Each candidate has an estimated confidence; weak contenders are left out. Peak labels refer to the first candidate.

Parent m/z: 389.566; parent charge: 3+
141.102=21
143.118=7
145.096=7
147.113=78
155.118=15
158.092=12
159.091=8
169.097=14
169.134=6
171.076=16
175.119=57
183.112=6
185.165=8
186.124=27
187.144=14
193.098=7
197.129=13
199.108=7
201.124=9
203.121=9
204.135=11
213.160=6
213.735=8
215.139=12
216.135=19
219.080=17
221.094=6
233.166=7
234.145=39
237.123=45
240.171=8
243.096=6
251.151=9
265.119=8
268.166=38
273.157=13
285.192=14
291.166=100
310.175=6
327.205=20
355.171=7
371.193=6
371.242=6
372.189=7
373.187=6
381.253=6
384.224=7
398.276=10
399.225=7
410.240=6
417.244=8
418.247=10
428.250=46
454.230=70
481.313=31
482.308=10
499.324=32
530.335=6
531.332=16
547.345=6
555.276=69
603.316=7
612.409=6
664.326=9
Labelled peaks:
147.113  y1
234.145  y2
291.166  y3
454.230  y4
555.276  y5
285.192  b2
398.276  b3
499.324  b4
612.409  b5
216.135  y2-H2O
273.157  y3-H2O
268.166  b2-NH3
381.253  b3-NH3
481.313  b4-H2O
187.144  int(LT-CO)
193.098  int(YG-CO)
197.129  int(LT-H2O)
215.139  int(LT)
221.094  int(YG)
237.123  int(TY-CO)
265.119  int(TY)
Peptide call: VK(cam)LTITYGSK (50%) / (cam)-VKLTITYGSK (25%)
Positional isomers that this scan does not fully resolve.

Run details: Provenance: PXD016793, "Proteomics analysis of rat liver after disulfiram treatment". Species of origin: Rattus norvegicus. Recorded for this sample: strain: Sprague-Dawley; material: liver; treatment: disulfiram; dose: 100 mg/kg body weight; medium: standard diet; time: 12 weeks. Digestion: trypsin. Spectra were acquired by HCD fragmentation; the instrument was Q Exactive.